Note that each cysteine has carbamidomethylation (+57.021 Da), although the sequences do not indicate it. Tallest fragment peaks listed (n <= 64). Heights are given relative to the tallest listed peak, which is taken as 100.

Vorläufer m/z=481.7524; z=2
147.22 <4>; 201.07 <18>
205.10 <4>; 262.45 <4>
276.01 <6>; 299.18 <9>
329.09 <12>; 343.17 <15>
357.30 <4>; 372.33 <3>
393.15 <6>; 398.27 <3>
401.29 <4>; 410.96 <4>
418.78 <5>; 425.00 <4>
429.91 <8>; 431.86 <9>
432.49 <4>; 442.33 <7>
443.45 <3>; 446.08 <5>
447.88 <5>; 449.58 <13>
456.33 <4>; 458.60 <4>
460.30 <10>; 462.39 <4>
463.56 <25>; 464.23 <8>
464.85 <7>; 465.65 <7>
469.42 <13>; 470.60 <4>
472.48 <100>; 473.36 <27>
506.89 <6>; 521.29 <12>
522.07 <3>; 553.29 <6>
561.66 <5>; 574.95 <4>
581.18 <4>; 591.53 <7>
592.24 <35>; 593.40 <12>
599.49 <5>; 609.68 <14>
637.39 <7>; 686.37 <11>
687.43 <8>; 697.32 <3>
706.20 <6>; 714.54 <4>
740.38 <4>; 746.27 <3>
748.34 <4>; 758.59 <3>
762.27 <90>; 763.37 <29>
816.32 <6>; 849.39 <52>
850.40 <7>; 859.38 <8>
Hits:
1. ISGLAQMDK (confidence 0.99)
Share of listed intensity explained: 55%; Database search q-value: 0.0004; Measured neutral mass: 961.490 Da; Order not fixed by the main ion series: G3-L4, M7-D8
Explained peaks: 147.22 y1; 393.15 y3; 521.29 y4; 592.24 y5; 762.27 y7; 849.39 y8; 201.07 b2; 442.33 b5; 816.32 b8; 553.29 b6-17; 343.17 a4; 472.48 p-18(2+); 593.40 y5 iso1; 763.37 y7 iso1; 850.40 y8 iso1

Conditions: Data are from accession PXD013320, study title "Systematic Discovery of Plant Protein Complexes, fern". Material from Ceratopteris richardii was analysed. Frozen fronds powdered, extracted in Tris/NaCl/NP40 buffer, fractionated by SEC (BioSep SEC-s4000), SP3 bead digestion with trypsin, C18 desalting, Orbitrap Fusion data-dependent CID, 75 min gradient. Recorded for this sample: run type: fraction series; material: frond extract; extract: native extract, size exclusion chromatography. Digestion enzyme: trypsin. MS/MS acquired on Orbitrap Fusion. Fragments were measured at unit resolution, so match them within 0.5 m/z.